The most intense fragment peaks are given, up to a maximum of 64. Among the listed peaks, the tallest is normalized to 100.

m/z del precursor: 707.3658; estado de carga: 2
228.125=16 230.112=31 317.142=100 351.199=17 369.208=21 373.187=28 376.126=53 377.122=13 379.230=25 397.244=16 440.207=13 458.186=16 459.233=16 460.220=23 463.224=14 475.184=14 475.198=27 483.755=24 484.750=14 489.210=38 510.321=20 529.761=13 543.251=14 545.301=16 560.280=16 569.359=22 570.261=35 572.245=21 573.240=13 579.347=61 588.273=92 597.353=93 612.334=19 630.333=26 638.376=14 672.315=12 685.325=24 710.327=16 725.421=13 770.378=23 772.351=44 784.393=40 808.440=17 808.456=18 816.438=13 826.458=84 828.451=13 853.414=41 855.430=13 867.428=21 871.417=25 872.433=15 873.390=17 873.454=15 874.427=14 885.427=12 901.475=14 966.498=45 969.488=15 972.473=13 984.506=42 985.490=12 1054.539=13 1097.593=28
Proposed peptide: VLC[+57.0215]SQPVSILSPN
ID confidence: 0.99
Alternatives: none
Molecular formula: C61H104N16O20S
Matched intensity: 55%
Bond coverage: 9 of 12
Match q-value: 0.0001
Measured neutral mass: 1412.717 Da
Peptide ends: one end was not made by the enzyme
Peaks accounted for: 317.14: y3, 597.35: int PVSILS, 588.27: b5, 826.46: y8, 376.13: int C[+57.0215]SQ, 966.50: b9-H2O, 984.51: b9, 853.41: b8-H2O, 784.39: b7, 489.21: int LC[+57.0215]SQ, 570.26: b5-H2O, 230.11: y2, 1097.59: b10, 373.19: b3, 630.33: y6, 871.42: b8, 685.33: b6, 460.22: b4, 510.32: int PVSIL, 612.33: y6-H2O, 808.46: y8-H2O, 560.28: a5

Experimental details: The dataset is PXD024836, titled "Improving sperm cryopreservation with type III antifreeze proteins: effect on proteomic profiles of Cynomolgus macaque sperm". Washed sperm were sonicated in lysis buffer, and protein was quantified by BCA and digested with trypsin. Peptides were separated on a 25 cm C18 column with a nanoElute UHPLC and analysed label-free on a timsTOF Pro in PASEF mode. Recorded for this sample: organism: Macaca fascicularis; material: sperm. Proteolysis was carried out with trypsin. Spectra from timsTOF Pro.